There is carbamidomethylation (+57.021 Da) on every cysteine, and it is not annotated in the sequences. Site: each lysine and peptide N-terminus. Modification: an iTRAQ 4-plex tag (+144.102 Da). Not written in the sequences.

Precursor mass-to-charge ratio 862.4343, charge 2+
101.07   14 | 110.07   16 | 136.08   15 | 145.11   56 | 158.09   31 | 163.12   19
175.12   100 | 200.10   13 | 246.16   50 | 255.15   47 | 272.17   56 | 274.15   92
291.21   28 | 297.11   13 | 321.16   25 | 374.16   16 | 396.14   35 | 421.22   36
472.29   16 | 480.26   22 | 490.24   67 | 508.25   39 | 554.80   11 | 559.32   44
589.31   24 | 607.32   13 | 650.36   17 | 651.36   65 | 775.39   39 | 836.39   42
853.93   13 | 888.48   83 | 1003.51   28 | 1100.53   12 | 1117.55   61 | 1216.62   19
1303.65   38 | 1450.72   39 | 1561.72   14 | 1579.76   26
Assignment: EFSVNDLSESSIPR (0.99)
Elemental formula: C71[13C]3H118N19[15N]O27 | Monoisotopic mass: 1722.8546 Da | Precursor error: -0.3 ppm | Explained intensity: 77% | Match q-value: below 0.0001 | Source protein: Motile sperm domain-containing protein 2 (Mospd2, Q9CWP6) | Residues: 74-87 | Protein's organism: Mus musculus | Neutral mass: 1722.854 Da
Fragment assignments: 175.12 = y1, 274.15 = b1, 888.48 = y8, 490.24 = b3-H2O, 1117.55 = y10, 145.11 = intact tag, 272.17 = y2, 246.16 = a1, 255.15 = y2-NH3, 559.32 = y5, 836.39 = b6, 1450.72 = y13, 508.25 = b3, 775.39 = y7, 1303.65 = y12, 421.22 = b2, 158.09 = y1-NH3, 1003.51 = y9, 589.31 = b4-H2O, 480.26 = a3, 1216.62 = y11, 472.29 = y4, 607.32 = b4, 853.93 = prec-NH3++, 1100.53 = y10-NH3

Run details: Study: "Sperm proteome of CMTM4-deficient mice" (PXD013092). The biological material was derived from Mus musculus. Sample details: material: sperm; itraq mix: Cmtm4 knockout and wild type. Proteolytic enzyme: trypsin. Spectrometer: Q Exactive.